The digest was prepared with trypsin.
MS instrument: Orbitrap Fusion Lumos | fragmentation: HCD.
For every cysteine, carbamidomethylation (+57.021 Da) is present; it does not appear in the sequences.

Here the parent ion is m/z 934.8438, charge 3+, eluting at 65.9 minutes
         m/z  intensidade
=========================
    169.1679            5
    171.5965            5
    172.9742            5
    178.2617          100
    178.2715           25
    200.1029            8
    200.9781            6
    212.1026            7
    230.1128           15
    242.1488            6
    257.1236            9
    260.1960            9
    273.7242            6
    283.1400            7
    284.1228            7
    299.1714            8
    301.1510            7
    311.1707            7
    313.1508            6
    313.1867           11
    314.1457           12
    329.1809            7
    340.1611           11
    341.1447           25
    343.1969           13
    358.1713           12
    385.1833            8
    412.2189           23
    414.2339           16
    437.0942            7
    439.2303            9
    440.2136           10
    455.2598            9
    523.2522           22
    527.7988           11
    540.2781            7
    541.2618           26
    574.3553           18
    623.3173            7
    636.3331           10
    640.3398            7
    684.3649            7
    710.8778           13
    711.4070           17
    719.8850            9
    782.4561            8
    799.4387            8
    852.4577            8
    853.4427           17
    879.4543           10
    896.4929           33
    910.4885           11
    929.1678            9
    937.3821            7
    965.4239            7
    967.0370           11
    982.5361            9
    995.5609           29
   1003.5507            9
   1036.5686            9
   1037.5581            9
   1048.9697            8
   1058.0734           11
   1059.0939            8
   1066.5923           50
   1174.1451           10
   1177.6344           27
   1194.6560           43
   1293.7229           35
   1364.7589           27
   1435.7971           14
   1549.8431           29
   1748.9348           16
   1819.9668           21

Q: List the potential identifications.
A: QTAGVTLQAIAAQNAAVQAVNAHSNILK [99%]

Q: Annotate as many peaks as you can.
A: QA internal at 200.1029 | b2-H2O at 212.1026 | b2 at 230.1128 | LQ internal at 242.1488 | NAA internal at 257.1236 | y2 at 260.1960 | b3-H2O at 283.1400 | b3-NH3 at 284.1228 | AVQ internal at 299.1714 | b3 at 301.1510 | LQA internal at 313.1867 | AQN internal at 314.1457 | TAGV internal at 329.1809 | b4-H2O at 340.1611 | b4-NH3 at 341.1447 | TLQ internal at 343.1969 | b4 at 358.1713 | AAQN internal at 385.1833 | TLQA internal at 414.2339 | b5-H2O at 439.2303 | b5-NH3 at 440.2136 | b6-H2O at 540.2781 | b6-NH3 at 541.2618 | y5 at 574.3553 | y6 at 711.4070 | y7 at 782.4561 | b9-H2O at 852.4577 | b9-NH3 at 853.4427 | y8 at 896.4929 | y18++ at 910.4885 | precursor-NH3+++ at 929.1678 | y19++ at 967.0370 | y9 at 995.5609 | b11-H2O at 1036.5686 | b11-NH3 at 1037.5581 | y21-NH3++ at 1058.0734 | y10 at 1066.5923 | y11-NH3 at 1177.6344 | y11 at 1194.6560 | y12 at 1293.7229 | y13 at 1364.7589 | y14 at 1435.7971 | y15 at 1549.8431 | y17 at 1748.9348 | y18 at 1819.9668

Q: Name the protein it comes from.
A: MICOS complex subunit MIC60 (IMMT, A0A096NZY1, Papio anubis), residues 230 to 257.